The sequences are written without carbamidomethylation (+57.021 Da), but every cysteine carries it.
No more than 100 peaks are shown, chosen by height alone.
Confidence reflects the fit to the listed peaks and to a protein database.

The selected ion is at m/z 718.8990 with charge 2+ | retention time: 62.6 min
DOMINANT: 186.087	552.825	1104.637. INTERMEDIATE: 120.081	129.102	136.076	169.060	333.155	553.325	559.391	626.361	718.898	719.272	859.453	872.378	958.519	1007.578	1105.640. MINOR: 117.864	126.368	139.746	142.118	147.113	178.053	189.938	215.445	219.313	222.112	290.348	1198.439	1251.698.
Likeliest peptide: GQFPGYLDGKKVK, probability 90%
Mods: none; Elemental formula: C67H105N17O18; Precursor error: +0.8 ppm; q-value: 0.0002; Neutral mass: 1435.783 Da; Order taken from the database: G1-Q2, G5-D8, G9-V12
Fragment matches: 120.081 is Imm-F | 129.102 is y(1)-H2O | 136.076 is Imm-Y | 147.113 is y(1) | 169.060 is b(2)-NH3 | 186.087 is b(2) | 333.155 is b(3) | 552.825 is y(10)++ | 553.325 is y(10)++ isotope | 559.391 is y(5) | 626.361 is y(11)++ | 718.898 is parent++ | 1007.578 is y(9) | 1104.637 is y(10) | 1105.640 is y(10) isotope | 1251.698 is y(11)

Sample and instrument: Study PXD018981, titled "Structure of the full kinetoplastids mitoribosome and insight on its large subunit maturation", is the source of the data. Species in the dataset: Leishmania tarentolae and Trypanosoma cruzi cruzi. Enzyme: trypsin. Data acquired on Q Exactive.